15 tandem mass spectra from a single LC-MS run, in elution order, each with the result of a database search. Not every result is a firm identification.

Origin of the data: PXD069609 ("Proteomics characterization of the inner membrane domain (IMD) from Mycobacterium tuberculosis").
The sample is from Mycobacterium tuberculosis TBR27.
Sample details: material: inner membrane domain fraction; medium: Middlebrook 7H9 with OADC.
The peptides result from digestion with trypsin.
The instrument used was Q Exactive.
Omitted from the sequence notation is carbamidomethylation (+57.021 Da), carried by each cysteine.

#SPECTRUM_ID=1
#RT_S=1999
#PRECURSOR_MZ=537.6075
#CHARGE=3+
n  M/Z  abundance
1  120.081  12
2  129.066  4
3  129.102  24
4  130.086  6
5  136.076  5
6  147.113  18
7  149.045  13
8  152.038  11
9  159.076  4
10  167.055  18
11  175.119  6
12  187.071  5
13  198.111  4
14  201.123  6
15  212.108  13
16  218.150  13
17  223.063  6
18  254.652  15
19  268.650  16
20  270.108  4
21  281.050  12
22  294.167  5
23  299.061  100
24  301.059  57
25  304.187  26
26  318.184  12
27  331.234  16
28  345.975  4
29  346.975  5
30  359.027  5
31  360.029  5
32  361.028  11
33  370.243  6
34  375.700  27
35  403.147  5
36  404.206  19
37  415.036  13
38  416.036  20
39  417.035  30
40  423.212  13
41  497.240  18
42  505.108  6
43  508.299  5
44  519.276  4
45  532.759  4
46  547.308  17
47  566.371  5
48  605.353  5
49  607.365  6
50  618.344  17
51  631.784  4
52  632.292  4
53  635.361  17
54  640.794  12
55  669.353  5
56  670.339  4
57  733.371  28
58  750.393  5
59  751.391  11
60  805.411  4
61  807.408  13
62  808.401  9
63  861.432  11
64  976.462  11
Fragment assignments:
* 147.113 = y1 +K
* 218.150 = y2 +A
* 331.234 = y3 +I
* 547.308 = y5 +TD
* 618.344 = y6 +A
* 733.371 = y7 +D
* 861.432 = y9 +GA
* 976.462 = y10 +D
* 294.167 = b2 +HR
* 423.212 = b3 +E
* 212.108 = b3^2+
* 268.650 = b4^2+ +L
* 635.361 = b5 +V
* 318.184 = b5^2+
* 750.393 = b6 +D
* 375.700 = b6^2+
* 807.408 = b7 +G
* 404.206 = b7^2+
* 497.240 = b9^2+ +AD
* 532.759 = b10^2+ +A
* 640.794 = b12^2+ +TD
* 129.102 = y1-H2O
* 130.086 = y1-NH3
* 201.123 = y2-NH3
* 631.784 = b12-H2O^2+
* 607.365 = a5
* 129.066 = int(GA)
* 159.076 = int(AD-CO)
* 187.071 = int(AD)
* 403.147 = int(DATD)
* 632.292 = b12-H2O^2+ M+1
* 808.401 = b7 M+1
Putative IDs: {"HRELVDGADATDIAK": "99%"}

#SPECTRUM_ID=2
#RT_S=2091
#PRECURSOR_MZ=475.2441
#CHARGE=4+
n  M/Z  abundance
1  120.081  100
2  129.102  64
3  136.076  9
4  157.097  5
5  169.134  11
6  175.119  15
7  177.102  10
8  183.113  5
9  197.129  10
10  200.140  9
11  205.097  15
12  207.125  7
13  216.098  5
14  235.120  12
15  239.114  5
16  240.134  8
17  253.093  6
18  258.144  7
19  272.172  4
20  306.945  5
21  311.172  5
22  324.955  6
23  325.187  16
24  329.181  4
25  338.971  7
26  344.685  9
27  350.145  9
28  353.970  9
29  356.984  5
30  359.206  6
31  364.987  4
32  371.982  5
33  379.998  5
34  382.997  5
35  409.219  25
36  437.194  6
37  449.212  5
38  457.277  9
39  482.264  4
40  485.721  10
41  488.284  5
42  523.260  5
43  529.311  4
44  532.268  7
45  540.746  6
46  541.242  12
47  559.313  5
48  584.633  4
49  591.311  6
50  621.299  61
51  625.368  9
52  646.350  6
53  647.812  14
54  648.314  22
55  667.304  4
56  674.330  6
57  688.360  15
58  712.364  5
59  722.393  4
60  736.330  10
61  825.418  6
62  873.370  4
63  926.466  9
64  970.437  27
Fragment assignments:
* 175.119 = y1 +R
* 409.219 = y3 +YA
* 621.299 = y5 +PD
* 736.330 = y6 +D
* 437.194 = y7^2+ +H
* 970.437 = y8 +P
* 485.721 = y8^2+
* 647.812 = y11^2+ +PVQ
* 532.268 = y14^3+ +TAK
* 205.097 = b2 +FG
* 540.746 = y9-H2O^2+
* 541.242 = y9-NH3^2+
* 177.102 = a2
* 129.102 = int(GV-CO)
* 157.097 = int(GV)
* 169.134 = int(PV-CO)
* 197.129 = int(PV)
* 200.140 = int(AK)
* 207.125 = int(PH-CO)
* 235.120 = int(PH)
* 240.134 = int(GVT-H2O)
* 253.093 = int(HD)
* 258.144 = int(GVT)
* 325.187 = int(PVQ)
* 329.181 = int(GVTA)
* 350.145 = int(PHD)
* 674.330 = int(PVQPHD)
* 120.081 = Imm-F
* 136.076 = Imm-Y
* 648.314 = y11^2+ M+1
Putative IDs: {"FGVTAKPVQPHDPDYAR": "99%"}
Apparently also in the isolation window: KSGALPALVHTHPSETVR (4+, m/z 475.77): b5 457.277, y5 591.311, b7 625.368, y6 688.360, y7 825.418, y8 926.466

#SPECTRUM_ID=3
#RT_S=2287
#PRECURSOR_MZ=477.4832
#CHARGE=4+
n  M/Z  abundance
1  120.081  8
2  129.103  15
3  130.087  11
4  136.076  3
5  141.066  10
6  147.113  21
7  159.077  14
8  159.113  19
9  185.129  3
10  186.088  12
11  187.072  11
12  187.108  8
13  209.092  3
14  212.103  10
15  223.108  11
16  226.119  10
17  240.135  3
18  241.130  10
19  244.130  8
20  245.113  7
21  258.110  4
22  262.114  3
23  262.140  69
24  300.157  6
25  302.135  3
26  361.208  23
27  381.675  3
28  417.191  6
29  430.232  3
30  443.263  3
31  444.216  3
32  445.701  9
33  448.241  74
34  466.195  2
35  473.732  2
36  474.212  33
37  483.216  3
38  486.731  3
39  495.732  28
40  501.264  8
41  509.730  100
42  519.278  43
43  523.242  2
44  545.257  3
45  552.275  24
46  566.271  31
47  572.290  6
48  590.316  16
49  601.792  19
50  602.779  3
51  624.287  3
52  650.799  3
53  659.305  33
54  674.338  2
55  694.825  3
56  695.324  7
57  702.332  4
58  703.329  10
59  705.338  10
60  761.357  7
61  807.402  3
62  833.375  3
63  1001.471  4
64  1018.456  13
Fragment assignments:
* 147.113 = y1 +K
* 262.140 = y2 +D
* 361.208 = y3 +V
* 448.241 = y4 +S
* 519.278 = y5 +A
* 590.316 = y6 +A
* 705.338 = y7 +D
* 186.088 = b3 +GGA
* 624.287 = b7
* 761.357 = b8 +H
* 445.701 = b9^2+ +E
* 474.212 = b10^2+ +G
* 1018.456 = b11 +A
* 509.730 = b11^2+
* 566.271 = b12^2+ +L
* 601.792 = b13^2+ +A
* 659.305 = b14^2+ +D
* 694.825 = b15^2+ +A
* 129.103 = y1-H2O
* 130.087 = y1-NH3
* 244.130 = y2-H2O
* 245.113 = y2-NH3
* 430.232 = y4-H2O
* 501.264 = y5-H2O
* 141.066 = int(AS-H2O)
* 159.077 = int(AS)
* 159.113 = int(SV-CO)
* 185.129 = int(AL)
* 187.072 = int(EG)
* 187.108 = int(SV)
* 258.110 = int(EGA)
* 300.157 = int(LAD)
* 302.135 = int(SVD)
Putative IDs: {"GGAMGHLHEGALADAASVDK": "99%"}

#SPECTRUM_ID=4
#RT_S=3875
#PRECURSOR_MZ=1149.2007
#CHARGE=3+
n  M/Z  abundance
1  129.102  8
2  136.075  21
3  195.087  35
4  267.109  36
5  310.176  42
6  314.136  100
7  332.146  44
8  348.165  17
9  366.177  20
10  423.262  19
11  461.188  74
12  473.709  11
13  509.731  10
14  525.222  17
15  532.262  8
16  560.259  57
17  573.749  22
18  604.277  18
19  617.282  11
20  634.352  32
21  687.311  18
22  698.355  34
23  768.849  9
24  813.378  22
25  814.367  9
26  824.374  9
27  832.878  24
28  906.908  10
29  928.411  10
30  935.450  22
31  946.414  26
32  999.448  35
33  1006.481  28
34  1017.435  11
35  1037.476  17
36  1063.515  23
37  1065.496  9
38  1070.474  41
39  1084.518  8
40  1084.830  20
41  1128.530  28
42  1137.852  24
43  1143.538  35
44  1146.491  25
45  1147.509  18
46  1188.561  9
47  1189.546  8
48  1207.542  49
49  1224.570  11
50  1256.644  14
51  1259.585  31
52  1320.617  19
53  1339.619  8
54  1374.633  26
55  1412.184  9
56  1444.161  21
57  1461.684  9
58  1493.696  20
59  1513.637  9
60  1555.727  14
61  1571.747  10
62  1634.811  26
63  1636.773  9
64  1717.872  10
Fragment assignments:
* 310.176 = y2 +YK
* 423.262 = y3 +L
* 698.355 = y5 +M[+15.9949]Q
* 813.378 = y6 +D
* 928.411 = y7 +D
* 999.448 = y8 +A
* 1070.474 = y9 +A
* 1207.542 = y10 +H
* 604.277 = y10^2+
* 1320.617 = y11 +L
* 1634.811 = y14 +NSL
* 1084.518 = y29^3+
* 195.087 = b2 +GH
* 332.146 = b3 +H
* 461.188 = b4 +E
* 560.259 = b5 +V
* 617.282 = b6 +G
* 946.414 = b10
* 473.709 = b10^2+
* 1017.435 = b11 +A
* 1146.491 = b12 +E
* 573.749 = b12^2+
* 1259.585 = b13 +I
* 687.311 = b14^2+ +N
* 768.849 = b15^2+ +Y
* 832.878 = b16^2+ +Q
* 1188.561 = b22^2+
* 1374.633 = b26^2+
* 129.102 = y1-H2O
* 634.352 = y5-CH4SO
* 935.450 = y8-CH4SO
* 1006.481 = y9-CH4SO
* 1189.546 = y10-H2O
* 1256.644 = y11-CH4SO
* 1717.872 = y15-CH4SO
* 314.136 = b3-H2O
* 824.374 = b16-NH3^2+
* 532.262 = a5
* 1143.538 = precursor-NH3^3+
* 267.109 = int(HE)
* 348.165 = int(HEV-H2O)
* 366.177 = int(HEV)
* 136.075 = Imm-Y
* 814.367 = y6 M+1
* 1147.509 = b12 M+1
Putative IDs: {"GHHEVGSGGQAEINYQFNSLLHAADDM[+15.9949]QLYK": "99%"}

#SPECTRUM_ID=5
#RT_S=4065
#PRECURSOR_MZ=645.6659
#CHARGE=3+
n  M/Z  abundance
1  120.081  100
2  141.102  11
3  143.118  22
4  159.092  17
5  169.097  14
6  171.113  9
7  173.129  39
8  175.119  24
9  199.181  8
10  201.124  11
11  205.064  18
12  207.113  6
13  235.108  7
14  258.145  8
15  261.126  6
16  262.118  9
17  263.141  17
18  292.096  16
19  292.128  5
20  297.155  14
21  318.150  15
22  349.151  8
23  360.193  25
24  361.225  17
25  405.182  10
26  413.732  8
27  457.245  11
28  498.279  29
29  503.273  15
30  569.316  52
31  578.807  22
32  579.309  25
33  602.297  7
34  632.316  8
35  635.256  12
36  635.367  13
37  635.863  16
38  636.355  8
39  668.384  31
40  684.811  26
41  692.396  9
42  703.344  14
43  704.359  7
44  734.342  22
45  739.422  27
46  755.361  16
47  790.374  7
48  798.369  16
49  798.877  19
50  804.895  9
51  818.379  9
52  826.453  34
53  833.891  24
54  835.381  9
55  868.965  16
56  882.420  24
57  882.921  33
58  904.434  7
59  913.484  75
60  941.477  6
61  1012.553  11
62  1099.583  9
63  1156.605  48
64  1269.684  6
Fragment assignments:
* 175.119 = y1 +R
* 498.279 = y4 +HSV
* 569.316 = y5 +A
* 668.384 = y6 +V
* 739.422 = y7 +A
* 826.453 = y8 +S
* 413.732 = y8^2+
* 913.484 = y9 +S
* 457.245 = y9^2+
* 1012.553 = y10 +V
* 1099.583 = y11 +S
* 1156.605 = y12 +G
* 578.807 = y12^2+
* 1269.684 = y13 +L
* 262.118 = b3 +GGF
* 349.151 = b4 +S
* 602.297 = b7-CH4SO
* 818.379 = b9-H2O
* 143.118 = int(LG-CO)
* 171.113 = int(LG)
* 205.064 = int(GM[+15.9949])
* 207.113 = int(FS-CO)
* 235.108 = int(FS)
* 258.145 = int(LGS)
* 261.126 = int(M[+15.9949]L)
* 292.096 = int(SGM[+15.9949])
* 292.128 = int(GFS)
* 318.150 = int(GM[+15.9949]L)
* 405.182 = int(SGM[+15.9949]L)
* 120.081 = Imm-F
* 579.309 = y12^2+ M+1
Putative IDs: {"GGFSGM[+15.9949]LLGSVSSAVAHSVR": "99%"}

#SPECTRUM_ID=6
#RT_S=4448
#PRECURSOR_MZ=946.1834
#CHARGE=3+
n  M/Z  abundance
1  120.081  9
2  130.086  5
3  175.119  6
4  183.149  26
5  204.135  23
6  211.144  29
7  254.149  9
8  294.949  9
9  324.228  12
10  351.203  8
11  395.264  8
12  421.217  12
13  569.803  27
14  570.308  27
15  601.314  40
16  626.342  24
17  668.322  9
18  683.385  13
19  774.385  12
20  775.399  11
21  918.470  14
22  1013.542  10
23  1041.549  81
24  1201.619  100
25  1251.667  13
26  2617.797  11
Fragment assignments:
* 204.135 = y2 +GK
* 668.322 = y6
* 918.470 = y8 +HI
* 1201.619 = y11 +PSV
* 601.314 = y11^2+
* 774.385 = b7
* 1041.549 = b10 +PGI
* 569.803 = b11^2+ +P
* 1251.667 = b12 +I
* 626.342 = b12^2+
* 130.086 = y1-NH3
* 1013.542 = a10
* 183.149 = int(IP-CO)
* 211.144 = int(IP)
* 324.228 = int(IPI)
* 395.264 = int(PIIA)
* 421.217 = int(PSVH)
* 120.081 = Imm-F
* 570.308 = b11^2+ M+1
* 775.399 = b7 M+1
Putative IDs: {"GAIDFNRPGIPIIASLPSVHIAETYGK": "90%"}

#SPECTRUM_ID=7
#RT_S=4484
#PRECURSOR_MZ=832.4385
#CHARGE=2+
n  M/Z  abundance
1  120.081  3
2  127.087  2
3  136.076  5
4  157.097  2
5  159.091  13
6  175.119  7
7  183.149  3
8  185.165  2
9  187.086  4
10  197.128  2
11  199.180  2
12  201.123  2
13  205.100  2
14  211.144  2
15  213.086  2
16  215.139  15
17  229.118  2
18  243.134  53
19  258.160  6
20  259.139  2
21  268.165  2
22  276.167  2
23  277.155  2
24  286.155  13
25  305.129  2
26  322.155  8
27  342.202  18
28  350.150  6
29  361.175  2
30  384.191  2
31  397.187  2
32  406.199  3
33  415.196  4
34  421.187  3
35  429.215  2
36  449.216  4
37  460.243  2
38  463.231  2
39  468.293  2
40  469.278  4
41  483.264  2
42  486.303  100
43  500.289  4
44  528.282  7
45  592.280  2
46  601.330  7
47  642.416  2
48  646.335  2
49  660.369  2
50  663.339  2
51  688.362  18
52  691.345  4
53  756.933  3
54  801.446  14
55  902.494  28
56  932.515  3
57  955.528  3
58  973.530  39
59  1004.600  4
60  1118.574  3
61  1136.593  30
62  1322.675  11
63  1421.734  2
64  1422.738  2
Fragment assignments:
* 175.119 = y1 +R
* 276.167 = y2 +T
* 486.303 = y4 +PL
* 601.330 = y5 +D
* 688.362 = y6 +S
* 801.446 = y7 +L
* 902.494 = y8 +T
* 973.530 = y9 +A
* 1136.593 = y10 +Y
* 1322.675 = y11 +W
* 1421.734 = y12 +V
* 243.134 = b2 +LE
* 342.202 = b3 +V
* 528.282 = b4 +W
* 691.345 = b5 +Y
* 258.160 = y2-H2O
* 259.139 = y2-NH3
* 468.293 = y4-H2O
* 469.278 = y4-NH3
* 955.528 = y9-H2O
* 1118.574 = y10-H2O
* 215.139 = a2
* 500.289 = a4
* 183.149 = int(PL-CO)
* 201.123 = int(LS)
* 211.144 = int(PL)
* 213.086 = int(DP)
* 229.118 = int(EV)
* 286.155 = int(VW)
* 322.155 = int(WY-CO)
* 350.150 = int(WY)
* 397.187 = int(EVW-H2O)
* 415.196 = int(EVW)
* 421.187 = int(WYA)
* 449.216 = int(VWY)
* 136.076 = Imm-Y
* 159.091 = Imm-W
* 1422.738 = y12 M+1
Putative IDs: {"LEVWYATLSDPLTR": "99%"}

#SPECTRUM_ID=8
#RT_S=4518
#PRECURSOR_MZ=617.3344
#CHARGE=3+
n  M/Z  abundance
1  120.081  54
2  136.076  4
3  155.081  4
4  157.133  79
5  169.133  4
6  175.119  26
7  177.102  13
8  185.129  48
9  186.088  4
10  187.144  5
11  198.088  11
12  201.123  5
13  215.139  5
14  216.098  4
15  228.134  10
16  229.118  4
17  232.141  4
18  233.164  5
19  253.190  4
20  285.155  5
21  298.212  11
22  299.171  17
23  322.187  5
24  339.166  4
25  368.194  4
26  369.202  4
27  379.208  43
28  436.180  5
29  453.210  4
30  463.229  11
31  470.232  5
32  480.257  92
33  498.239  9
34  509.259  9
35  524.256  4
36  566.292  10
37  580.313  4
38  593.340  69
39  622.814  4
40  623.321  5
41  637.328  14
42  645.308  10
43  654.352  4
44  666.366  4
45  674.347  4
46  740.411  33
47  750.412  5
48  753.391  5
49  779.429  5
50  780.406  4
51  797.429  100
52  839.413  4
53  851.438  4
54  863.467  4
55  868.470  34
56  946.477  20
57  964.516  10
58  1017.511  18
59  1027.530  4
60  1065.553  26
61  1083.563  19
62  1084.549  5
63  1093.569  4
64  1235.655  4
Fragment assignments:
* 175.119 = y1 +R
* 322.187 = y2 +F
* 379.208 = y3 +G
* 480.257 = y4 +T
* 593.340 = y5 +L
* 740.411 = y6 +F
* 797.429 = y7 +G
* 868.470 = y8 +A
* 1083.563 = y11 +GGT
* 185.129 = b2 +AL
* 298.212 = b3 +L
* 654.352 = b7
* 463.229 = y4-NH3
* 779.429 = y7-H2O
* 780.406 = y7-NH3
* 851.438 = y8-NH3
* 1065.553 = y11-H2O
* 1235.655 = y13-H2O
* 580.313 = b6-NH3
* 637.328 = b7-NH3
* 750.412 = b8-NH3
* 863.467 = b10-H2O
* 964.516 = b11-H2O
* 1093.569 = b13-NH3
* 157.133 = a2
* 186.088 = int(QG)
* 187.144 = int(LT-CO)
* 198.088 = int(GGT-H2O)
* 215.139 = int(LT)
* 216.098 = int(GGT)
* 228.134 = int(GLG)
* 285.155 = int(LGN)
* 299.171 = int(QGL)
* 120.081 = Imm-F
* 1084.549 = y11 M+1
Putative IDs: {"ALLGNQGLGGTAGFLTGFR": "99%"}

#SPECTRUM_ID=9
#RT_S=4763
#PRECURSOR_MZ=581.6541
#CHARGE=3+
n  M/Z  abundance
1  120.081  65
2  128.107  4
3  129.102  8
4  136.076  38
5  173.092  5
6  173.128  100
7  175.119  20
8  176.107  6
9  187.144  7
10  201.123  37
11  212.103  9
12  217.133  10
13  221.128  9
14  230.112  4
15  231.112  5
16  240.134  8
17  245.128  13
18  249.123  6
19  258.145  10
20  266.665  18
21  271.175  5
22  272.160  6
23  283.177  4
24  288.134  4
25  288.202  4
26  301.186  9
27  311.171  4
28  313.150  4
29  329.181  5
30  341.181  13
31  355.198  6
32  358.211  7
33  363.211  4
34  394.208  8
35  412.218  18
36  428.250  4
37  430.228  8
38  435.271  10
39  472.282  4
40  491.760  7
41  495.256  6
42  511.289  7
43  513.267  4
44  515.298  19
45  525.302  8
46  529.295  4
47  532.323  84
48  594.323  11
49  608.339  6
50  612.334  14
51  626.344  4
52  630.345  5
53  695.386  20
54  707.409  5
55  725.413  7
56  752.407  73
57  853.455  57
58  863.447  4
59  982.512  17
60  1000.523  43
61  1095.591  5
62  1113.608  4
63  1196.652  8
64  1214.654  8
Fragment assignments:
* 175.119 = y1 +R
* 288.202 = y2 +L
* 435.271 = y3 +F
* 532.323 = y4 +P
* 266.665 = y4^2+
* 695.386 = y5 +Y
* 752.407 = y6 +G
* 853.455 = y7 +T
* 1000.523 = y8 +F
* 1113.608 = y9 +I
* 1214.654 = y10 +T
* 201.123 = b2 +TV
* 272.160 = b3 +A
* 430.228 = b5 +TG
* 529.295 = b6 +V
* 630.345 = b7 +T
* 271.175 = y2-NH3
* 515.298 = y4-NH3
* 982.512 = y8-H2O
* 491.760 = y8-H2O^2+
* 1095.591 = y9-H2O
* 1196.652 = y10-H2O
* 355.198 = b4-H2O
* 412.218 = b5-H2O
* 511.289 = b6-H2O
* 612.334 = b7-H2O
* 725.413 = b8-H2O
* 173.128 = a2
* 173.092 = int(AT)
* 212.103 = int(ATG-H2O)
* 217.133 = int(PF-CO)
* 221.128 = int(FT-CO)
* 230.112 = int(ATG)
* 231.112 = int(FT-H2O)
* 240.134 = int(TGV-H2O)
* 245.128 = int(PF)
* 249.123 = int(FT)
* 258.145 = int(TGV)
* 329.181 = int(VATG)
* 358.211 = int(PFL)
* 120.081 = Imm-F
* 136.076 = Imm-Y
Putative IDs: {"TVATGVTIFTGYPFLR": "99%"}

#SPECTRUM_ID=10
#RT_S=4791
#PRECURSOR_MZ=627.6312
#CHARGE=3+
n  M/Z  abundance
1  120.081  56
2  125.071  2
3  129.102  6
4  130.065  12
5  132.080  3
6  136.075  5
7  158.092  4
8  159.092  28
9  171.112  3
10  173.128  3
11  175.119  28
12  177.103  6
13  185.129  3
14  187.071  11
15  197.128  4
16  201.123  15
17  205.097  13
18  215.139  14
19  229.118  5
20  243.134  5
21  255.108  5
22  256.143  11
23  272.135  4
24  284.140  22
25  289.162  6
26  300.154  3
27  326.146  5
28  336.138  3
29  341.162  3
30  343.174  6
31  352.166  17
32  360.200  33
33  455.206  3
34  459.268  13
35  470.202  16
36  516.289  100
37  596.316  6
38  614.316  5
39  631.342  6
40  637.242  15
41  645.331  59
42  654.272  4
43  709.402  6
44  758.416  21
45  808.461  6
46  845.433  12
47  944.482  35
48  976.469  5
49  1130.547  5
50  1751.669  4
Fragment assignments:
* 175.119 = y1 +R
* 289.162 = y2 +N
* 360.200 = y3 +A
* 459.268 = y4 +V
* 516.289 = y5 +G
* 645.331 = y6 +E
* 758.416 = y7 +L
* 944.482 = y9 +GE
* 1130.547 = y10 +W
* 614.316 = y11^2+ +P
* 205.097 = b2 +FG
* 352.166 = b3 +F
* 654.272 = b6 +MGN
* 158.092 = y1-NH3
* 272.135 = y2-NH3
* 343.174 = y3-NH3
* 637.242 = b6-NH3
* 177.103 = a2
* 171.112 = int(VA)
* 187.071 = int(GE)
* 215.139 = int(EL-CO)
* 243.134 = int(EL)
* 256.143 = int(PW-CO)
* 284.140 = int(PW)
* 300.154 = int(GEL)
* 336.138 = int(GFM)
* 341.162 = int(PWG)
* 455.206 = int(GNPW)
* 470.202 = int(PWGE)
* 120.081 = Imm-F
* 159.092 = Imm-W
Putative IDs: {"FGFMGNPWGELEGVANR": "99%"}

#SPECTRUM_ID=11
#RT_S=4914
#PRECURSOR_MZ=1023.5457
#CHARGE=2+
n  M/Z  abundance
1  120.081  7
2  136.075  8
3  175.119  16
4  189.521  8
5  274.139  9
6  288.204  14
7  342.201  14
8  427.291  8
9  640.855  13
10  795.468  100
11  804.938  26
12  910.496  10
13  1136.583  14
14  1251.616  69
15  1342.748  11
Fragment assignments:
* 175.119 = y1 +R
* 288.204 = y2 +L
* 795.468 = y7
* 910.496 = y8 +D
* 640.855 = y11^2+ +RVD
* 1136.583 = b10
* 1251.616 = b11 +D
Putative IDs: {"[-17.0265]-QVLDVLDRVDDPLPAELR": "90%"}

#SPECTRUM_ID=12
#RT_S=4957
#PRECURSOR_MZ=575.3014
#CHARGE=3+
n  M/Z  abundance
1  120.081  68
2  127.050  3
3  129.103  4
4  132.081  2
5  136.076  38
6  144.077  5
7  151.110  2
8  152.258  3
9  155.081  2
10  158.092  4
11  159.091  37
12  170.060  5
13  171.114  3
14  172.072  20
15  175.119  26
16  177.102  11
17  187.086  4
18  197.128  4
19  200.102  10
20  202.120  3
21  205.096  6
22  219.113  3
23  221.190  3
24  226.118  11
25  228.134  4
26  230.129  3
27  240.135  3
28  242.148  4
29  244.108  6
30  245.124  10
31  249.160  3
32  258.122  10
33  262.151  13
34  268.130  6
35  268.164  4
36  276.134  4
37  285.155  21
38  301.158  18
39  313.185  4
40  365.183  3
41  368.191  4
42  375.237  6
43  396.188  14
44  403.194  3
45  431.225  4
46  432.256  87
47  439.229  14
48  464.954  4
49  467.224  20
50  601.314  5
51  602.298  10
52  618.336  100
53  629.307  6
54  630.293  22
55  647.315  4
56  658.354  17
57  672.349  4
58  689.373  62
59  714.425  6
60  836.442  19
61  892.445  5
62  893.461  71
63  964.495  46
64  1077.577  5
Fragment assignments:
* 175.119 = y1 +R
* 262.151 = y2 +S
* 375.237 = y3 +L
* 432.256 = y4 +G
* 618.336 = y5 +W
* 689.373 = y6 +A
* 836.442 = y7 +F
* 893.461 = y8 +G
* 964.495 = y9 +A
* 1077.577 = y10 +L
* 172.072 = b2 +NG
* 285.155 = b3 +L
* 647.315 = b7
* 158.092 = y1-NH3
* 245.124 = y2-NH3
* 601.314 = y5-NH3
* 301.158 = y5-NH3^2+
* 672.349 = y6-NH3
* 268.130 = b3-NH3
* 396.188 = b5-NH3
* 467.224 = b6-NH3
* 629.307 = b7-H2O
* 630.293 = b7-NH3
* 144.077 = a2
* 171.114 = int(GL)
* 177.102 = int(GF-CO)
* 200.102 = int(GAA)
* 205.096 = int(GF)
* 219.113 = int(FA)
* 228.134 = int(GLG)
* 230.129 = int(AW-CO)
* 242.148 = int(LGA)
* 244.108 = int(WG)
* 258.122 = int(AW)
* 276.134 = int(AGF)
* 313.185 = int(LGAA)
* 120.081 = Imm-F
* 136.076 = Imm-Y
* 159.091 = Imm-W
Putative IDs: {"NGLGAAYLAGFAWGLSR": "99%"}

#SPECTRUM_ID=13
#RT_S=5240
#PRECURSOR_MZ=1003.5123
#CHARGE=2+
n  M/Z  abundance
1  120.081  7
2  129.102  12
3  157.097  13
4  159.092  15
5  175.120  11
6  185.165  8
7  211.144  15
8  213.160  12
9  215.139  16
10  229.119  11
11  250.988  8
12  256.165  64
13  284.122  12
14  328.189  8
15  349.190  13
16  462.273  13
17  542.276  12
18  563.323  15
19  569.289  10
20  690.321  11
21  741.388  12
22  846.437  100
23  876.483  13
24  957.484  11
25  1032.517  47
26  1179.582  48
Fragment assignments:
* 349.190 = y3 +AMK
* 462.273 = y4 +L
* 563.323 = y5 +T
* 846.437 = y8 +PAD
* 1032.517 = y9 +W
* 1179.582 = y10 +F
* 157.097 = b2 +GV
* 256.165 = b3 +V
* 957.484 = b9-NH3
* 129.102 = a2
* 185.165 = int(VL-CO)
* 213.160 = int(VL)
* 215.139 = int(TL)
* 284.122 = int(PAD)
* 569.289 = int(PADTLA)
* 120.081 = Imm-F
* 159.092 = Imm-W
Putative IDs: {"GVVLGNTWFWPADTLAMK": "90%"}

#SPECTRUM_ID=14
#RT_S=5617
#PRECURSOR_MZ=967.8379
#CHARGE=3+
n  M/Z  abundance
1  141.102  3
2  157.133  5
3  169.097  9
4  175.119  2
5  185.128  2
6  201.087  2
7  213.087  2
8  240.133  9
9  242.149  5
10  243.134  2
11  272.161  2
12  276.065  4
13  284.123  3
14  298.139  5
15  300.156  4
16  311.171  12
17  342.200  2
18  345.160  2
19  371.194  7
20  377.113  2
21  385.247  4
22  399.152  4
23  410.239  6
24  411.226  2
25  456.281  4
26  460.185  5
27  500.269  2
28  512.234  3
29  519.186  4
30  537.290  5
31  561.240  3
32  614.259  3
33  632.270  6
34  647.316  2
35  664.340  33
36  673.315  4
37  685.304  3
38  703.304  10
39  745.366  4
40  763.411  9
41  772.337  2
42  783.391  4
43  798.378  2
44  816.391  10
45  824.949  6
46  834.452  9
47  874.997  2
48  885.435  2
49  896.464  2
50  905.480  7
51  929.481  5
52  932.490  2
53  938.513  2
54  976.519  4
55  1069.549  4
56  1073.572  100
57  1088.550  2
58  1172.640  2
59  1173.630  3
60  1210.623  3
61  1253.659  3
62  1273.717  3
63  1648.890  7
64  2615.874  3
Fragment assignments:
* 175.119 = y1 +R
* 664.340 = y6
* 763.411 = y7 +V
* 834.452 = y8 +A
* 905.480 = y9 +A
* 976.519 = y10 +A
* 1073.572 = y11 +P
* 537.290 = y11^2+
* 1172.640 = y12 +V
* 185.128 = b2 +AI
* 345.160 = b3 +C
* 460.185 = b4 +D
* 632.270 = b6 +TA
* 703.304 = b7 +A
* 816.391 = b8 +I
* 929.481 = b9 +L
* 647.316 = y6-NH3
* 614.259 = b6-H2O
* 798.378 = b8-H2O
* 157.133 = a2
* 141.102 = int(PA-CO)
* 169.097 = int(PA)
* 201.087 = int(AE)
* 240.133 = int(PAA)
* 242.149 = int(AAV)
* 272.161 = int(LSA)
* 276.065 = int(CD)
* 300.156 = int(IDA)
* 311.171 = int(PAAA)
* 342.200 = int(IID)
* 377.113 = int(CDT)
* 385.247 = int(AILS)
* 410.239 = int(PAAAV)
Putative IDs: {"AICDTAAILSAIIDAETVPAAAVPAYASR": "99%"}

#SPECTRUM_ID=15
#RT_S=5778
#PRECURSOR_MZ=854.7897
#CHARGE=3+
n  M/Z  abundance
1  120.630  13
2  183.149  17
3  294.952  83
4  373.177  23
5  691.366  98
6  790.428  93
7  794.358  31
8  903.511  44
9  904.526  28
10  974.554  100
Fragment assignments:
* 691.366 = y7
* 790.428 = y8 +V
* 903.511 = y9 +I
* 974.554 = y10 +A
* 794.358 = b7
* 373.177 = int(SLGD)
* 904.526 = y9 M+1
Putative IDs: {"YGPIMTMPILSLGDVAIVSDSALAK": "60%"}